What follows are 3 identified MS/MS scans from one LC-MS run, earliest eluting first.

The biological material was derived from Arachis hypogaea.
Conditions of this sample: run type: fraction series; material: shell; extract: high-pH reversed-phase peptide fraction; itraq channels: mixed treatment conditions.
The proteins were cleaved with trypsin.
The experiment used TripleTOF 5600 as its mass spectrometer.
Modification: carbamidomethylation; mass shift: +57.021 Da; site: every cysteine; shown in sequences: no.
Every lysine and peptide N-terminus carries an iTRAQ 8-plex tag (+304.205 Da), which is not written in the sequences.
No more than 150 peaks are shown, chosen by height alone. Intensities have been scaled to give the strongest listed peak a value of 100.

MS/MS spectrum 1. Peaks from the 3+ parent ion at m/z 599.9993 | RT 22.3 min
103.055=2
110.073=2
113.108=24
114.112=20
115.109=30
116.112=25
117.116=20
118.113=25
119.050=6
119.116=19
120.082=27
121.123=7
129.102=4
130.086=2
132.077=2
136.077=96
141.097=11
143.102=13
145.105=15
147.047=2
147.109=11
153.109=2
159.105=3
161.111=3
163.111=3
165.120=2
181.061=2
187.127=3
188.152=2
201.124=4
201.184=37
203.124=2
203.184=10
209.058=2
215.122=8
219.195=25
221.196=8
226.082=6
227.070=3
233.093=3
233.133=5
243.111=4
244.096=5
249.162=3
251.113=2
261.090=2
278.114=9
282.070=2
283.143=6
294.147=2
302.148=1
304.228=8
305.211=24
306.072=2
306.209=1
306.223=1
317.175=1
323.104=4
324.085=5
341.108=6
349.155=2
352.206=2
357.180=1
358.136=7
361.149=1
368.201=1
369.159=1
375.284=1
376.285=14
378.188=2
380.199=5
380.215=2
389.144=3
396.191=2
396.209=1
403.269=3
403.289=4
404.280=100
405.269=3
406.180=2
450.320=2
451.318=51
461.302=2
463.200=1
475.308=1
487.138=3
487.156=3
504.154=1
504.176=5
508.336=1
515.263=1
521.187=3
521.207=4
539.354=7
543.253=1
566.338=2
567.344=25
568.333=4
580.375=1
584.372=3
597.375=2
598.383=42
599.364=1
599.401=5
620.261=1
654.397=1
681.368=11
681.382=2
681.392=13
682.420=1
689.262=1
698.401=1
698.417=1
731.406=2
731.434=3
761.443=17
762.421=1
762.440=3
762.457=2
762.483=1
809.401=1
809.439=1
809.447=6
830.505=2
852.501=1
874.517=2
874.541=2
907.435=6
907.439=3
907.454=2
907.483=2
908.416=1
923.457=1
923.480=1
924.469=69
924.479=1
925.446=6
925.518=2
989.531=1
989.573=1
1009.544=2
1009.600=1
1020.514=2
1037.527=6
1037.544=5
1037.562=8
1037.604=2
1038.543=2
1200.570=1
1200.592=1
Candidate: VYNQDLYFK [secure]
Precursor mass error: -9.0 ppm
Stretches of unproven order: none
Explained peaks:
451.318 → y1
598.383 → y2
761.443 → y3
874.541 → y4
989.573 → y5
404.280 → b1
567.344 → b2
681.392 → b3
809.447 → b4
924.469 → b5
1037.562 → b6
580.375 → y2-H2O
907.439 → b5-NH3
1020.514 → b6-NH3
376.285 → a1
539.354 → a2
278.114 → int. YN
358.136 → int. NQD
136.077 → imm(Y)
305.211 → cleaved tag
113.108 → reporter
114.112 → reporter
115.109 → reporter
116.112 → reporter
117.116 → reporter
118.113 → reporter
119.116 → reporter
121.123 → reporter
762.440 → y3 M+1

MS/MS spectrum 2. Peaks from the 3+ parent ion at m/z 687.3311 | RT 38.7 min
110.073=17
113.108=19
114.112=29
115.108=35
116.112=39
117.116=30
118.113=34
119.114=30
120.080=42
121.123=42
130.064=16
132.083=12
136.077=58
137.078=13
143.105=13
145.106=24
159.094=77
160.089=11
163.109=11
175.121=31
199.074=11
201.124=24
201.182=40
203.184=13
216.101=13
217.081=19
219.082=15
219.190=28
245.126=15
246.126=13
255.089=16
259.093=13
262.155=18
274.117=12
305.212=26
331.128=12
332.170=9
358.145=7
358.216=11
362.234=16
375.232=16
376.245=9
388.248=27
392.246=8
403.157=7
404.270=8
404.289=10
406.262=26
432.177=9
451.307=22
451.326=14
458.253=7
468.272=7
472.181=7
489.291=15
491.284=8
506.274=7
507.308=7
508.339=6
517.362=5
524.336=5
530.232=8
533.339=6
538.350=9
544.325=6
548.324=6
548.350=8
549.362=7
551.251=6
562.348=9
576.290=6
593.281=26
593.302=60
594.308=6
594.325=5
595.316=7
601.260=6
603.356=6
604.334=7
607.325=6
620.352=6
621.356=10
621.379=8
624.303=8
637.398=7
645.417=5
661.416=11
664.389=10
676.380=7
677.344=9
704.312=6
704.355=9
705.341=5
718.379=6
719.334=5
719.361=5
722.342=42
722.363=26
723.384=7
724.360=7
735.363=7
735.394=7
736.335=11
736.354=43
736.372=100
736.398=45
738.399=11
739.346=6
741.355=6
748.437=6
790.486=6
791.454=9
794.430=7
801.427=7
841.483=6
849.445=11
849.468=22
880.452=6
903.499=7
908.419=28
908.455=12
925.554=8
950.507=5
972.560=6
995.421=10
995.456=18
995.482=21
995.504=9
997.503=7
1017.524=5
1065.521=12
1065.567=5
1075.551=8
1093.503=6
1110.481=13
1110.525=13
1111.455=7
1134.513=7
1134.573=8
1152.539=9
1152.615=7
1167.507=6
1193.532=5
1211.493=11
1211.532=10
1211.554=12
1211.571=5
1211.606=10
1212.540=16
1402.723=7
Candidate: TTNDITDSWESMISR [secure]
Precursor mass error: -5.8 ppm
Protein match: Alpha-galactosidase (Ahy_B04g071539, A0A444ZKY7)
Taxon: Arachis hypogaea
Stretches of unproven order: none
Explained peaks:
175.121 → y1
262.155 → y2
375.232 → y3
506.274 → y4
593.302 → y5
722.342 → y6
908.419 → y7
995.456 → y8
1110.481 → y9
1211.532 → y10
406.262 → b1
507.308 → b2
621.356 → b3
736.372 → b4
849.468 → b5
950.507 → b6
1065.521 → b7
1152.539 → b8
245.126 → y2-NH3
1193.532 → y10-H2O
489.291 → b2-H2O
604.334 → b3-NH3
719.334 → b4-NH3
1134.573 → b8-H2O
403.157 → int. SWE
159.094 → imm(W)
305.212 → cleaved tag
113.108 → reporter
114.112 → reporter
115.108 → reporter
116.112 → reporter
117.116 → reporter
118.113 → reporter
119.114 → reporter
594.308 → y5 M+1

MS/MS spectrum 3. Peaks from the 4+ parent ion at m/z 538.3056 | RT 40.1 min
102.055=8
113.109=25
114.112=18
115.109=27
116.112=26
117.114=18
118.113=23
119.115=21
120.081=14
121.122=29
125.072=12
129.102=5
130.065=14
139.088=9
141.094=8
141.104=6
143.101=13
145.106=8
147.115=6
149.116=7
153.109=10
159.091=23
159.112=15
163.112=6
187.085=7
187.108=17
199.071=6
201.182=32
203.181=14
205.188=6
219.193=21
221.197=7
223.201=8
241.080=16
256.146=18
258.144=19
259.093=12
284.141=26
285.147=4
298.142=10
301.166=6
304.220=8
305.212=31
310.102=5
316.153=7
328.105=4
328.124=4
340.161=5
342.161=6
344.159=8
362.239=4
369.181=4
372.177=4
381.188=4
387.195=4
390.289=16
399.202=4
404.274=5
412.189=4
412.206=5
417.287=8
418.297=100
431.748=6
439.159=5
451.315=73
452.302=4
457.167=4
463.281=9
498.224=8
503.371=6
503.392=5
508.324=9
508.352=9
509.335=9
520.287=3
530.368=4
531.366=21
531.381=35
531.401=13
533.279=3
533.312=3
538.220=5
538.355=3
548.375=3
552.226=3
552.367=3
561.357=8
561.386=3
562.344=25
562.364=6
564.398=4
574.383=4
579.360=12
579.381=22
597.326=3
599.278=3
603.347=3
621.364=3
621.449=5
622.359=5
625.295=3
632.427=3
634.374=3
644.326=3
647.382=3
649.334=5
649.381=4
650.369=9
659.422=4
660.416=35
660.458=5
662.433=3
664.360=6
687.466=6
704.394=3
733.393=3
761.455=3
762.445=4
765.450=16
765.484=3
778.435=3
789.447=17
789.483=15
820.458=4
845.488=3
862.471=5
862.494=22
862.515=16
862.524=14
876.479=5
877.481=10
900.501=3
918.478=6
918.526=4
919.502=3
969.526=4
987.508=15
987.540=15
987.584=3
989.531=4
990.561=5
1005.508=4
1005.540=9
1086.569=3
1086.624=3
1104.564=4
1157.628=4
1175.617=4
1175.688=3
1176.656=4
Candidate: LLEEESVAIPWQK [secure]
Precursor mass error: -14.5 ppm
Stretches of unproven order: V7-I9
Explained peaks:
451.315 → y1
579.381 → y2
765.450 → y3
862.515 → y4
418.297 → b1
531.381 → b2
660.416 → b3
918.526 → b5
1005.540 → b6
562.344 → y2-NH3
845.488 → y4-NH3
900.501 → b5-H2O
987.540 → b6-H2O
1157.628 → b8-H2O
503.392 → a2
632.427 → a3
258.144 → int. SVA
298.142 → int. ESV-H2O
316.153 → int. ESV
372.177 → int. LEE
102.055 → imm(E)
159.091 → imm(W)
305.212 → cleaved tag
113.109 → reporter
114.112 → reporter
115.109 → reporter
116.112 → reporter
117.114 → reporter
118.113 → reporter
119.115 → reporter
121.122 → reporter